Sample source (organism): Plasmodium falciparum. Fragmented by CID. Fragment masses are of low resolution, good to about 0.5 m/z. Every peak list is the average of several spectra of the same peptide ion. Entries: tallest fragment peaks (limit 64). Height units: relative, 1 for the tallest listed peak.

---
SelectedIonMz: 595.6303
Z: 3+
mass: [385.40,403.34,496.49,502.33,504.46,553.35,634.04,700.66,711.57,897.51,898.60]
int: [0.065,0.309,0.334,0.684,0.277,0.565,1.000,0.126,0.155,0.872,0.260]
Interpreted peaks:
y3-NH3	385.40
b11-H2O++	634.04
First choice: T[Phospho]PSGKPIQTMYVLNR (30%); alternatively TPS[Phospho]GKPIQTMYVLNR (10%); alternatively TPSGKPIQTMY[Phospho]VLNR (10%); alternatively TPSGKPIQT[Phospho]MYVLNR (10%)